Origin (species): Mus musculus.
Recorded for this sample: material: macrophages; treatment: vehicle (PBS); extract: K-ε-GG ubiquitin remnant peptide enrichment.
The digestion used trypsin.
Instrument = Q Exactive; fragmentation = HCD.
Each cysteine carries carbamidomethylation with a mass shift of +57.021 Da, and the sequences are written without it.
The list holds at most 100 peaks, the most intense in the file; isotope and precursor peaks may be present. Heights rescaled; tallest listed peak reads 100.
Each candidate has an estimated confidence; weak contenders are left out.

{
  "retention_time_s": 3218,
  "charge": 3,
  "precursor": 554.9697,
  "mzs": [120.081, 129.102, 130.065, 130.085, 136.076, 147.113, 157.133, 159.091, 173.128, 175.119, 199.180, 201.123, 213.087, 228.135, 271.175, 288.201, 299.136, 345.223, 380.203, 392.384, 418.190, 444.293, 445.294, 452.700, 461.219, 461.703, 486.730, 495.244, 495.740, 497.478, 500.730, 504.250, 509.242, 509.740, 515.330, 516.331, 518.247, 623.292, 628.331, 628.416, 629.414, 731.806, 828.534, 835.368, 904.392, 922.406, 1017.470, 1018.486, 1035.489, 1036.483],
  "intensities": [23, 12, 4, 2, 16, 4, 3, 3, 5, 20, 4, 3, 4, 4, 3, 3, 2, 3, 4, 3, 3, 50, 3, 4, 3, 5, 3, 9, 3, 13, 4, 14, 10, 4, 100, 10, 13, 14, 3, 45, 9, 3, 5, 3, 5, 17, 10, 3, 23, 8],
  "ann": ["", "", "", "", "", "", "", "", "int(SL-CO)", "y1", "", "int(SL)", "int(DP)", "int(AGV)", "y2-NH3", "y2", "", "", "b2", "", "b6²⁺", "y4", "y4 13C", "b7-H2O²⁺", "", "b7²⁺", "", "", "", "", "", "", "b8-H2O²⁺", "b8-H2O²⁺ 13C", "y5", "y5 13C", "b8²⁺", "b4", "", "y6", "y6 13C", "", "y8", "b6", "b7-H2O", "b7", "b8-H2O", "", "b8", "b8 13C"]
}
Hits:
1. K(+114.04)HQDPDSLIAGVIR (very strong, 99%)
Mods: a diglycine remnant of ubiquitin on K1
Molecular formula: C71H119N23O23
Explained intensity: 74%
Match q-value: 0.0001
Protein match: TBC1 domain family member 17 (Tbc1d17, Q8BYH7)
Protein positions: 23-36
Organism: Mus musculus
Residues the ladder does not order: K1-H2, Q3-D4, P5-D6, G11-V12